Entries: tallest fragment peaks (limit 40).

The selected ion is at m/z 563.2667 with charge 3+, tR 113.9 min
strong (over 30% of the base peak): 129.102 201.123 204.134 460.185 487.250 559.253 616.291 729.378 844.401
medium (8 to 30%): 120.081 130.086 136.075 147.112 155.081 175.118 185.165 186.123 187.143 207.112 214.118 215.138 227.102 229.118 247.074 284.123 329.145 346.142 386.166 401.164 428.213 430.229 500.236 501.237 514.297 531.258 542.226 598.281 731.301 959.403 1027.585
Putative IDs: {"MDVNVGDIDIEGPEGK": 0.99}
Elemental formula: C70H114N18O28S
Calculated monoisotopic mass: 1686.7771 Da
Matched intensity: 80%
Backbone bonds with an ion: 11 of 15
Source protein: Neuroblast differentiation-associated protein AHNAK (AHNAK, Q09666)
Protein's organism: Homo sapiens
Order not shown by the fragments: M1-D2, G6-D7, I8-D9, P13-E14
Labelled peaks: {"y(1)": 147.11, "y(2)": 204.13, "y(4)": 430.23, "y(5)": 487.25, "y(6)": 616.29, "y(7)": 729.38, "b(2)": 247.07, "b(3)": 346.14, "b(4)": 460.19, "b(5)": 559.25, "b(7)": 731.30, "b(9)": 959.40, "y(1)-H2O": 129.10, "y(1)-NH3": 130.09, "y(2)-H2O": 186.12, "y(6)-H2O": 598.28, "b(5)-NH3": 542.23, "a(5)": 531.26, "GP internal": 155.08, "DI-CO internal": 201.12, "VN internal": 214.12, "PE internal": 227.10, "DI internal": 229.12, "EGP internal": 284.12, "DVN internal": 329.15, "NVGD internal": 386.17, "GDID internal": 401.16, "DVNV internal": 428.21}

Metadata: Species in the dataset: Homo sapiens and Mus musculus. Protease for the digest: trypsin. Data acquired on Q Exactive.